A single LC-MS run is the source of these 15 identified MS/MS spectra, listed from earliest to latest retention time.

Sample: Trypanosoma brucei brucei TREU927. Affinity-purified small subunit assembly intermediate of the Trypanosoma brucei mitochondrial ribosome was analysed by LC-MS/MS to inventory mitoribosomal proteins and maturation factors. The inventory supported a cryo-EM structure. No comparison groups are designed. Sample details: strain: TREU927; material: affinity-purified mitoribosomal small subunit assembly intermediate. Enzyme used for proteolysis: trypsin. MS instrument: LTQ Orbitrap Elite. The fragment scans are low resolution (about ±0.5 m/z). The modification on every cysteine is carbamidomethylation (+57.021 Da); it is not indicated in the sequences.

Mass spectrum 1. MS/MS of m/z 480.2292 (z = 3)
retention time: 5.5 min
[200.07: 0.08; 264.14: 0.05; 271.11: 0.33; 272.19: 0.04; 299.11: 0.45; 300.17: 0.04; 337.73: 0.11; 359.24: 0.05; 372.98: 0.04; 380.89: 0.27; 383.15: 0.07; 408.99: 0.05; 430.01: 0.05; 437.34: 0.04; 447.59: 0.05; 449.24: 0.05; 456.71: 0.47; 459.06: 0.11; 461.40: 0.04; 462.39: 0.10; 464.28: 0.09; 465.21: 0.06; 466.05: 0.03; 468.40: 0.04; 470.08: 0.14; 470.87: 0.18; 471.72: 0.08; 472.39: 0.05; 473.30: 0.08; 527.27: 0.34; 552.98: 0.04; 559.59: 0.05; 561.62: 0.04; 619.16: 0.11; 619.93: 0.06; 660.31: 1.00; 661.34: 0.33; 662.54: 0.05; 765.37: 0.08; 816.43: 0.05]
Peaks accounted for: 359.24 y3, 527.27 y5, 337.73 y6^2+, 765.37 b7, 383.15 b7^2+, 456.71 b8^2+, 619.16 b5-H2O
Ranked matches: {"HQEELGAM[Oxidation]PAPSR": "strong, 90%"}

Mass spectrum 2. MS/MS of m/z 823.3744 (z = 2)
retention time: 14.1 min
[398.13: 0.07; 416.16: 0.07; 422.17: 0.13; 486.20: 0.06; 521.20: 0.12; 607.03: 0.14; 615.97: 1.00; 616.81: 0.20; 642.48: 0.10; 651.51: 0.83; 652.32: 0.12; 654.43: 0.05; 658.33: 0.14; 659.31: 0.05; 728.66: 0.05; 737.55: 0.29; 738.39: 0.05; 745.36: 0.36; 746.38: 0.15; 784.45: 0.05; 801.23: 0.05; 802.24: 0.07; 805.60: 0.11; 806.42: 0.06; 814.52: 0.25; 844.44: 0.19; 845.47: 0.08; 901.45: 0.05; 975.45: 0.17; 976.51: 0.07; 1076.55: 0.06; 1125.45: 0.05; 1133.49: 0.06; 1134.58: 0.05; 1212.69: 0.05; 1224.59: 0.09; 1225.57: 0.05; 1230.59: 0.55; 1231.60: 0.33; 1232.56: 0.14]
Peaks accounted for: 422.17 y3, 521.20 y4, 658.33 y5, 745.36 y6, 844.44 y7, 975.45 y8, 1076.55 y9, 1133.49 y10, 1230.59 y11, 615.97 y11^2+, 651.51 y12^2+, 737.55 y14^2+, 416.16 b5, 802.24 b9, 901.45 b10, 1125.45 b12, 1224.59 b13, 1212.69 y11-H2O, 607.03 y11-H2O^2+, 642.48 y12-H2O^2+, 398.13 b5-H2O, 784.45 b9-H2O, 814.52 precursor-H2O^2+, 659.31 y5 iso1, 746.38 y6 iso1, 845.47 y7 iso1, 976.51 y8 iso1, 1134.58 y10 iso1, 1225.57 b13 iso1, 1231.60 y11 iso1
Ranked matches: {"TAGDAPGTMVSHVCSR": "very strong, 99%"}

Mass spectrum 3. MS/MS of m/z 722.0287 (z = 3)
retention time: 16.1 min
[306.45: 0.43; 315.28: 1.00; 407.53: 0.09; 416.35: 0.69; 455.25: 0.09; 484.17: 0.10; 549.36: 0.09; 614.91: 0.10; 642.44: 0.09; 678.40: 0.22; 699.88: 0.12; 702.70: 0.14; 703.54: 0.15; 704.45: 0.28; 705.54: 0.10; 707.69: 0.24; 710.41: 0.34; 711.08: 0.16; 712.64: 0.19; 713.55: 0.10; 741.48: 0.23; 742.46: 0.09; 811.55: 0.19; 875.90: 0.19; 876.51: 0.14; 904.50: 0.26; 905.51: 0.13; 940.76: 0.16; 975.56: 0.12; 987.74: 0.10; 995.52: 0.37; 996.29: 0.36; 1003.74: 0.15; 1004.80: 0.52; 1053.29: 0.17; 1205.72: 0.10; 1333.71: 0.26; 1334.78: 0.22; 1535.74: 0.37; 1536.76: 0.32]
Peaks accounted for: 315.28 y5^2+, 416.35 y7^2+, 712.64 y12^2+, 811.55 y14^2+, 875.90 y15^2+, 940.76 y16^2+, 1004.80 y17^2+, 642.44 b5, 741.48 b6, 904.50 b7, 1333.71 b11, 711.08 b12^2+, 1535.74 b13, 995.52 b17^2+, 703.54 y12-H2O^2+, 975.56 a8, 742.46 b6 iso1, 905.51 b7 iso1, 1334.78 b11 iso1, 1536.76 b13 iso1
Ranked matches: {"RQEEVVYVTNDSDQGLRR": "very strong, 99%"}

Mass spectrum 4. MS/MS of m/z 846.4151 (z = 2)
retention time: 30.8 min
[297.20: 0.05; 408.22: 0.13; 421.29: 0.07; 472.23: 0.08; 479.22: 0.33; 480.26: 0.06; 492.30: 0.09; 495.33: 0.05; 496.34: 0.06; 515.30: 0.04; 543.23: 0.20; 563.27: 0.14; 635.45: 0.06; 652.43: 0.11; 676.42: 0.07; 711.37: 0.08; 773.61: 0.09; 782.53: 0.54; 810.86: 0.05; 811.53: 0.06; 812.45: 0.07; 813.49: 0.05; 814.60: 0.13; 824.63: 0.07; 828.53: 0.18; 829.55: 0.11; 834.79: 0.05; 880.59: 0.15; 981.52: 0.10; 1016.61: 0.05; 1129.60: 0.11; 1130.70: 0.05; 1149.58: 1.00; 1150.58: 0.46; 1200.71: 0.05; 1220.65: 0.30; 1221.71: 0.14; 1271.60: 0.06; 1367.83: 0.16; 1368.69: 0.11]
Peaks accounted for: 421.29 y3, 492.30 y4, 563.27 y5, 676.42 y6, 880.59 y8, 981.52 y9, 1149.58 y11, 1220.65 y12, 782.53 y15^2+, 810.86 y16^2+, 472.23 b5, 543.23 b6, 711.37 b8, 812.45 b9, 1016.61 b11, 1129.60 b12, 1200.71 b13, 1271.60 b14, 773.61 y15-H2O^2+, 297.20 a4, 515.30 a6, 1367.83 y13 or b15-H2O, 1130.70 b12 iso1, 1150.58 y11 iso1, 1221.71 y12 iso1
Ranked matches: {"AGPVM[Oxidation]APATGFIAANCK": "very strong, 99%"}

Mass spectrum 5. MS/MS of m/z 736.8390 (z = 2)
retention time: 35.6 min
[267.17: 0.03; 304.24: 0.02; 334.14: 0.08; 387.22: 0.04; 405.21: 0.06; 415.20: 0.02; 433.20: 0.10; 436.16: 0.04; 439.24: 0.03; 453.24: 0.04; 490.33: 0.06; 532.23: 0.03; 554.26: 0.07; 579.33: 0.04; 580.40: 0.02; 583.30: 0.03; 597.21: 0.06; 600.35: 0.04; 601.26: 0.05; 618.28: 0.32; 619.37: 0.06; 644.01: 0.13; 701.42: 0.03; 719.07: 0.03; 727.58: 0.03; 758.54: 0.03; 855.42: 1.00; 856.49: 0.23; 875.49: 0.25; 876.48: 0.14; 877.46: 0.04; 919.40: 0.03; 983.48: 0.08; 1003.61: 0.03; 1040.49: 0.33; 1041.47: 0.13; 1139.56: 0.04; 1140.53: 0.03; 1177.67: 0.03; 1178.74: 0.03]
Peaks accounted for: 439.24 y3, 554.26 y4, 855.42 y7, 983.48 y8, 1040.49 y9, 1139.56 y10, 644.01 y11^2+, 334.14 b3, 433.20 b4, 490.33 b5, 618.28 b6, 919.40 b9, 415.20 b4-H2O, 600.35 b6-H2O, 601.26 b6-NH3, 405.21 a4, 619.37 b6 iso1, 856.49 y7 iso1, 1041.47 y9 iso1, 1140.53 y10 iso1
Ranked matches: {"ADFVGQPGFDYEK": "very strong, 99%"}

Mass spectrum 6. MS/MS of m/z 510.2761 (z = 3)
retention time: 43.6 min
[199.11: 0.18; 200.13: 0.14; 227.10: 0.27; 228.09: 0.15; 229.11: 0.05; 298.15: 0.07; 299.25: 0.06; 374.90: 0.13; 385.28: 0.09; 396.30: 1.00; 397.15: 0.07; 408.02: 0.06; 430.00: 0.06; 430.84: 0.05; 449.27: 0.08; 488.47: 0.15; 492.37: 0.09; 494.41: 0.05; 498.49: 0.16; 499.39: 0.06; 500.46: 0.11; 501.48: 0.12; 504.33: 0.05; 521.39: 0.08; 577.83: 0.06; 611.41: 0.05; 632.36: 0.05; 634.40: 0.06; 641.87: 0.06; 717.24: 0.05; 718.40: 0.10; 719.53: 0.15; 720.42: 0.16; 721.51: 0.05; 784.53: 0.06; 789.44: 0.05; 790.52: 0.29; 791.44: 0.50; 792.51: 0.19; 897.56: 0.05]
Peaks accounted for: 632.36 y5, 897.56 b9, 449.27 b9^2+, 577.83 b11^2+, 720.42 y13-H2O^2+
Ranked matches: {"APLCVVSGLQEVTR": "strong, 90%"}

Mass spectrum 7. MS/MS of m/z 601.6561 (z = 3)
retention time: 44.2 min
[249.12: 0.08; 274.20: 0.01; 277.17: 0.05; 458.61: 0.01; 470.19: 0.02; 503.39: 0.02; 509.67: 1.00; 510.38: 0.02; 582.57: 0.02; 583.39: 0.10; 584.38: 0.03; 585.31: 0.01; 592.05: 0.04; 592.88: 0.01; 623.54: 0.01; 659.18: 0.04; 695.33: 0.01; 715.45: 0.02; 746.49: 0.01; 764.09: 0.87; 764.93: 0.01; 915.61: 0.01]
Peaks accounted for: 659.18 y12^2+, 764.09 y14^2+, 509.67 y14^3+, 277.17 b2, 249.12 a2
Ranked matches: {"YIPLAVNASNYITAHR": "strong, 90%"}

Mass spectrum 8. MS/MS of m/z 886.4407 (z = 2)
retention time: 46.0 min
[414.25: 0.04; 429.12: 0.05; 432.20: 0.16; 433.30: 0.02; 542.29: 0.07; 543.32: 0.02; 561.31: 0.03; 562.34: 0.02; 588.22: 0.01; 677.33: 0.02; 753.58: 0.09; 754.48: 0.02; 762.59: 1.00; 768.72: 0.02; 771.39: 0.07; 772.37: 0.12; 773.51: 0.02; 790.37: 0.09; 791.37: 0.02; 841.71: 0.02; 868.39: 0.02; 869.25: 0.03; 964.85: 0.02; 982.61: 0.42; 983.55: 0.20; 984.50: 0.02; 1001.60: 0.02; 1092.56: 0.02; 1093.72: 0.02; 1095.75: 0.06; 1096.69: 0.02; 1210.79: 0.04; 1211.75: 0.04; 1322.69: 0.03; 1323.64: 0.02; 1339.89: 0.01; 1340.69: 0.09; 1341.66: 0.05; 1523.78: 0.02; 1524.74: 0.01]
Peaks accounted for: 432.20 y4, 561.31 y5, 771.39 y7, 982.61 y9, 1095.75 y10, 1210.79 y11, 1523.78 y14, 762.59 y14^2+, 677.33 b6, 790.37 b7, 1001.60 b9, 1211.75 b11, 1340.69 b12, 414.25 y4-H2O, 772.37 b7-H2O, 869.25 b8-H2O, 753.58 y14-H2O^2+ or y7-H2O, 773.51 b7-H2O iso1, 791.37 b7 iso1, 1096.69 y10 iso1, 1341.66 b12 iso1, 1524.74 y14 iso1
Ranked matches: {"FTPSEDIPNPLEPTSK": "very strong, 99%"}

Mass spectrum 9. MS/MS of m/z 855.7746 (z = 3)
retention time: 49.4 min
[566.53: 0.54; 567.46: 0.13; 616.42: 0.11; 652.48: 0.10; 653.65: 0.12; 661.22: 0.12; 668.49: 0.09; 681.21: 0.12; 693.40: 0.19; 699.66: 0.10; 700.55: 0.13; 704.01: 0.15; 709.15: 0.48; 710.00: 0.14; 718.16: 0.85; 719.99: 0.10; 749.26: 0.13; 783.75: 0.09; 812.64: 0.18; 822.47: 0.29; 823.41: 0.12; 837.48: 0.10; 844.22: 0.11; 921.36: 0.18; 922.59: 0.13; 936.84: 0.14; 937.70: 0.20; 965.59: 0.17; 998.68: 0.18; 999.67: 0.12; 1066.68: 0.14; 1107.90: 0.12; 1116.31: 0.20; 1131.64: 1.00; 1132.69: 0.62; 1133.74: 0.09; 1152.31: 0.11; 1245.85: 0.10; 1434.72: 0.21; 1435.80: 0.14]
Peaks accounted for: 693.40 y7, 822.47 y8, 921.36 y9, 1131.64 y11, 566.53 y11^2+, 681.21 b7, 837.48 b9, 661.22 b13^2+, 1434.72 b14, 718.16 b14^2+, 1066.68 b21^2+, 1116.31 b22^2+, 998.68 y19-H2O^2+, 1245.85 y24-H2O^2+, 652.48 b13-H2O^2+, 709.15 b14-H2O^2+, 965.59 b19^2+ or b10, 823.41 y8 iso1, 1132.69 y11 iso1, 1435.80 b14 iso1
Ranked matches: {"GHQASAEGVQQDLLPLVEGTTVSTK": "strong, 90%"}

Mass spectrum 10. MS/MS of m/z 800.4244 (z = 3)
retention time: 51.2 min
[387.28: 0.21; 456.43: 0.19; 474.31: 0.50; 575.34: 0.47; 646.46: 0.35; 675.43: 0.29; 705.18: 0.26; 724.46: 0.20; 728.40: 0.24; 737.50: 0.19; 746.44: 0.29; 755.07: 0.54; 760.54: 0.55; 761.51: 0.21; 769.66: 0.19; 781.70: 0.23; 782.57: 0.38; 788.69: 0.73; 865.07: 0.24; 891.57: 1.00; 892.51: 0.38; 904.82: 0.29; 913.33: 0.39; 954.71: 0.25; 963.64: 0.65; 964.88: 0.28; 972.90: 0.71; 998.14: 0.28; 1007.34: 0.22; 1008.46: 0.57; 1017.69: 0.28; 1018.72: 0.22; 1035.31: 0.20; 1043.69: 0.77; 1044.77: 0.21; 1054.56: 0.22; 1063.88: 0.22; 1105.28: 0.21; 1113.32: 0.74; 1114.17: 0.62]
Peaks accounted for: 387.28 y3, 474.31 y4, 575.34 y5, 646.46 y6, 760.54 y7, 891.57 y8, 724.46 y13^2+, 972.90 y18^2+, 1008.46 y19^2+, 1043.69 y20^2+, 755.07 b15^2+, 913.33 b18^2+, 963.64 b19^2+, 1007.34 b20^2+, 1063.88 b21^2+, 1113.32 b22^2+, 954.71 b19-H2O^2+, 998.14 b20-H2O^2+, 1054.56 b21-H2O^2+, 456.43 b5 or y4-H2O, 761.51 y7 iso1, 892.51 y8 iso1
Ranked matches: {"EAIAAGKPITLNDDVMNATSLVR": "very strong, 99%"}

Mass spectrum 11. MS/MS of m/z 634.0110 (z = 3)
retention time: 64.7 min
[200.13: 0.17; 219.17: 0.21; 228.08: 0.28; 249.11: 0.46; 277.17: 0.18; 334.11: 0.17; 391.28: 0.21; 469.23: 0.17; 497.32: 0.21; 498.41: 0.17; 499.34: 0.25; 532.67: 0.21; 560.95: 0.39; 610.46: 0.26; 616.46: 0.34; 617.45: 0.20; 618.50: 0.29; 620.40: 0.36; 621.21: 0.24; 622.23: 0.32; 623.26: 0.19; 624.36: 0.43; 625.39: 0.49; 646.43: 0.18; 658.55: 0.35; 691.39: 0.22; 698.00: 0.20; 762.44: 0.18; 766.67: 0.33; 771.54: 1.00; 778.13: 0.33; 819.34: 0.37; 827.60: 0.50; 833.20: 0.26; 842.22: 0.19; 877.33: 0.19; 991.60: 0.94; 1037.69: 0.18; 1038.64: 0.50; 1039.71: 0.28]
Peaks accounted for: 620.40 y5, 691.39 y6, 762.44 y7, 819.34 y8, 771.54 y16^2+, 842.22 b18^2+, 877.33 b19^2+, 200.13 y2-H2O, 228.08 b3-H2O, 610.46 b7-H2O, 560.95 b13-H2O^2+, 833.20 b18-H2O^2+
Ranked matches: {"SGTIATPLAVGLGAACELAK": "strong, 90%"}

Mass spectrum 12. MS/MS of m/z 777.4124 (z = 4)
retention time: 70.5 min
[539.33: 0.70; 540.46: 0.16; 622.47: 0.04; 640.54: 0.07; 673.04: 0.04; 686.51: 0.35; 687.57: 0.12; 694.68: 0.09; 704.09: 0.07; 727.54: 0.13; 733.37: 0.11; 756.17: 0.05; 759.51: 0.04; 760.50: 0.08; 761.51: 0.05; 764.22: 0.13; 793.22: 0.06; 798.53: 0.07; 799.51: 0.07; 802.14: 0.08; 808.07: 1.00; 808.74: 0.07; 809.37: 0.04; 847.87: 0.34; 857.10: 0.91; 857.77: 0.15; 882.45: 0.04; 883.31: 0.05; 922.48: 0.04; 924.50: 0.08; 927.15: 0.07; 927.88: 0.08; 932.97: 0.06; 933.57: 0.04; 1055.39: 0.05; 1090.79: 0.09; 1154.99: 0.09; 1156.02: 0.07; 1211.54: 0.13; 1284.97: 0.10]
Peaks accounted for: 539.33 y5, 686.51 y6, 799.51 y7, 882.45 b14^2+, 932.97 b15^2+, 1055.39 b17^2+, 1090.79 b18^2+, 727.54 b18^3+, 1154.99 b19^2+, 1211.54 b20^2+, 808.07 b20^3+, 1284.97 b21^2+, 857.10 b21^3+, 540.46 y5 iso1, 687.57 y6 iso1
Ranked matches: {"RFETLFSTLHRYPDTPFAQLFPLPGR": "strong, 90%"}

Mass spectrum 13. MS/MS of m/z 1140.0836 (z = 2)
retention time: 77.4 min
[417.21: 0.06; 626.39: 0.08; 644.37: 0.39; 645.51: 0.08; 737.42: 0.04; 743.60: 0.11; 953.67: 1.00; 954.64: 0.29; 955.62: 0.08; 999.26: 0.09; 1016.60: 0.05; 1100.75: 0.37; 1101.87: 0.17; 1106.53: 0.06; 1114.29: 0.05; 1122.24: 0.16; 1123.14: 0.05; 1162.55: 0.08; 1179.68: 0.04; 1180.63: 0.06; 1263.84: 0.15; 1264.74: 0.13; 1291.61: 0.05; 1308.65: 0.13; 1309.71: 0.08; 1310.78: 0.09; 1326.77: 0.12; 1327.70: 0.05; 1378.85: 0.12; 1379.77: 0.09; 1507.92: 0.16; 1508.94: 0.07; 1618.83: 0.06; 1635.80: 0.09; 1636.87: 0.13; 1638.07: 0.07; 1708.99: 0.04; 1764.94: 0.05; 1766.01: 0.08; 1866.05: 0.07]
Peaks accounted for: 417.21 y3, 644.37 y6, 743.60 y7, 953.67 y9, 1100.75 y10, 1263.84 y11, 1378.85 y12, 1507.92 y13, 1636.87 y14, 1764.94 y16, 1866.05 y17, 1016.60 b10, 1179.68 b11, 1326.77 b12, 1635.80 b15, 626.39 b7-NH3, 1162.55 b11-NH3, 1308.65 b12-H2O, 645.51 y6 iso1, 954.64 y9 iso1, 1101.87 y10 iso1, 1264.74 y11 iso1, 1327.70 b12 iso1, 1379.77 y12 iso1, 1508.94 y13 iso1
Ranked matches: {"QTLATGAEEDYFPLVGAVLER": "very strong, 99%"}

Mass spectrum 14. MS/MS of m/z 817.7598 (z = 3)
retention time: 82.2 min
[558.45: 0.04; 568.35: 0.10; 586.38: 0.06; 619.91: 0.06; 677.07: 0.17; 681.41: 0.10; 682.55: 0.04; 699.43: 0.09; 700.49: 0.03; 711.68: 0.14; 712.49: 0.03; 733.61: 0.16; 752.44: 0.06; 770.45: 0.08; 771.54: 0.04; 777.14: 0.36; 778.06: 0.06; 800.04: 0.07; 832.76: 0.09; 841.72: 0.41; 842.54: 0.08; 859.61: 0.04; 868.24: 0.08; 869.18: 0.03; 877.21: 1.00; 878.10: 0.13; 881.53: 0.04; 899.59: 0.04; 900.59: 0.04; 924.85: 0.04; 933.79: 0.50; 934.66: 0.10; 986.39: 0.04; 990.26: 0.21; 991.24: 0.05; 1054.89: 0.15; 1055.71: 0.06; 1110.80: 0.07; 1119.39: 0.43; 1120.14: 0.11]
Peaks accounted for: 619.91 y12^2+, 677.07 y13^2+, 733.61 y14^2+, 777.14 y15^2+, 841.72 y16^2+, 877.21 y17^2+, 933.79 y18^2+, 990.26 y19^2+, 1054.89 y20^2+, 1119.39 y21^2+, 586.38 b5, 699.43 b6, 770.45 b7, 986.39 b9, 568.35 b5-H2O, 681.41 b6-H2O, 752.44 b7-H2O, 881.53 b8-H2O, 682.55 b6-H2O iso1, 700.49 b6 iso1, 771.54 b7 iso1
Ranked matches: {"TLEELLAESINGALQNTGLHDGR": "strong, 90%"}

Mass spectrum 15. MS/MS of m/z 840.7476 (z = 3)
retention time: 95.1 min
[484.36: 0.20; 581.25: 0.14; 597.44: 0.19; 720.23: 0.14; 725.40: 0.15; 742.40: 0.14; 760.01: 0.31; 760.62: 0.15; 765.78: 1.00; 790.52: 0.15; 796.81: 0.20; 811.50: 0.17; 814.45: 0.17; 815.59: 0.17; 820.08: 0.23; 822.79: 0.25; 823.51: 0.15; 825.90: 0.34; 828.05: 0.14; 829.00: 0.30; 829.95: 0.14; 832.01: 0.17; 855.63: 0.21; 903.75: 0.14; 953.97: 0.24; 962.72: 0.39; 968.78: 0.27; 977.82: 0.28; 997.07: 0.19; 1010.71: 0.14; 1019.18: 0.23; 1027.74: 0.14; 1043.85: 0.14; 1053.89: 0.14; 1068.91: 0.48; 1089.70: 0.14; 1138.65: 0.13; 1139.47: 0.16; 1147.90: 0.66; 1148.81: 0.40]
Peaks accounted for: 725.40 y5, 962.72 y16^2+, 1019.18 y17^2+, 484.36 b5, 597.44 b6, 814.45 b8, 1139.47 b11, 1027.74 b19^2+
Ranked matches: {"DLAALIGCPVESVQQTLEEYER": "strong, 90%"}